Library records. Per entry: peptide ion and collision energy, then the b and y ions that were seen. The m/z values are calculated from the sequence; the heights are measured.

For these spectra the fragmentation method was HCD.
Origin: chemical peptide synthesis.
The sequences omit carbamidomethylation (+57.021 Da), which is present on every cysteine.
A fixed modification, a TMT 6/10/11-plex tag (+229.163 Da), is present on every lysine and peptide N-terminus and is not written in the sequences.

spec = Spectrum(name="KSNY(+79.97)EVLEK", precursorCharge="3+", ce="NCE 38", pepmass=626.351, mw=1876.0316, mz=[1372.728, 1290.618, 1259.644, 1203.586, 1160.575, 1089.543, 846.513, 788.503, 751.389, 717.471, 686.868, 674.460, 630.326, 618.402, 587.428, 580.791, 516.270, 505.318, 394.755, 376.276, 337.734, 309.705, 294.218], intensity=[2, 4, 2, 2, 2, 3, 9, 2, 16, 27, 26, 1, 64, 66, 9, 100, 23, 58, 33, 53, 16, 1, 26], ann=["b7", "y8", "b6", "y7", "b5", "y6", "y5", "b3", "b8(2+)", "y4", "b7(2+)", "b2", "b6(2+)", "y3", "b1", "b5(2+)", "b4(2+)", "y2", "b3(2+)", "y1", "b2(2+)", "y3(2+)", "b1(2+)"])

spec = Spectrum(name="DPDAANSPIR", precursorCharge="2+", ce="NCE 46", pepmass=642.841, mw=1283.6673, mz=[940.485, 900.426, 843.432, 813.394, 728.405, 699.351, 657.368, 628.314, 586.331, 557.277, 472.288, 442.250, 385.256, 345.197, 288.203, 175.119], intensity=[78, 8, 8, 21, 86, 40, 6, 49, 6, 66, 13, 4, 22, 100, 2, 65], ann=["y9", "b7", "y8", "b6", "y7", "b5", "y6", "b4", "y5", "b3", "y4", "b2", "y3", "b1", "y2", "y1"])

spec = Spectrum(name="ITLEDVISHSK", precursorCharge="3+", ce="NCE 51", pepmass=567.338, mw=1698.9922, mz=[900.524, 801.456, 687.399, 686.429, 600.367, 557.386, 463.308, 444.302, 376.276, 343.254, 300.687], intensity=[5, 100, 16, 27, 11, 34, 91, 65, 34, 53, 7], ann=["b6", "b5", "y4", "b4", "y3", "b3", "y2", "b2", "y1", "b1", "y3(2+)"])

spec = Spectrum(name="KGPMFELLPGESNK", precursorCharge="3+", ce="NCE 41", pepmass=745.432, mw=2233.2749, mz=[1261.738, 1148.654, 1019.611, 973.552, 872.543, 860.468, 763.415, 706.393, 687.915, 644.450, 631.373, 587.428, 577.351, 574.831, 510.309, 490.319, 436.775, 430.737, 376.276, 371.255, 322.728, 294.218], intensity=[3, 7, 2, 2, 2, 29, 13, 4, 2, 3, 20, 9, 16, 100, 25, 8, 21, 8, 18, 2, 5, 2], ann=["b7", "b6", "b5", "y7", "b4", "y6", "y5", "y4", "b8(2+)", "b2", "b7(2+)", "b1", "y3", "b6(2+)", "b5(2+)", "y2", "b4(2+)", "y6(2+)", "y1", "b3(2+)", "b2(2+)", "b1(2+)"])

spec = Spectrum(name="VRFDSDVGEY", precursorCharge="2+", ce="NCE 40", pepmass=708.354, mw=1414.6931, mz=[1105.584, 1048.562, 949.494, 834.467, 747.435, 632.408, 617.817, 553.296, 524.785, 485.340, 475.251, 417.737, 368.145, 329.239, 182.081], intensity=[3, 2, 26, 3, 11, 2, 3, 11, 3, 4, 100, 7, 1, 11, 32], ann=["b8", "b7", "b6", "b5", "b4", "b3", "b9(2+)", "b8(2+)", "b7(2+)", "b2", "b6(2+)", "b5(2+)", "y3", "b1", "y1"])